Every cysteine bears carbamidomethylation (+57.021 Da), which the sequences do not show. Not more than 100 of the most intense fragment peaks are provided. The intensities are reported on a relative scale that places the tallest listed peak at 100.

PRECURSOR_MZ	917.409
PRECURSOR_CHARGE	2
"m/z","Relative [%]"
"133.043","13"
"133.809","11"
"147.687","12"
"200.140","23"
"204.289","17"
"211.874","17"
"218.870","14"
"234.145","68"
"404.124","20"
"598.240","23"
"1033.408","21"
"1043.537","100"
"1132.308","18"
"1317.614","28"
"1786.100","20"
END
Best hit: NLCENCPENQEVISK (prob. 0.60); alternatively other (prob. 0.40)
Measured neutral mass: 1832.803 Da
Ion assignments: {"234.145": "y2+ +SK", "1043.537": "y9+", "1317.614": "y11+ +NC", "200.140": "a2+", "404.124": "int. CEN", "133.043": "immonium C(cam)"}

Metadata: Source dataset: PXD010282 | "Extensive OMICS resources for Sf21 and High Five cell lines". The study covers Spodoptera frugiperda and Trichoplusia ni. Sample conditions: strain: High Five; material: cells; extract: tryptic peptides, high pH reversed-phase prefractionated; method: MaxQuant Andromeda peak list, HCD FTMS. Proteins were subjected to digestion with trypsin. The software merged each recognised isotope cluster into one peak at charge 1.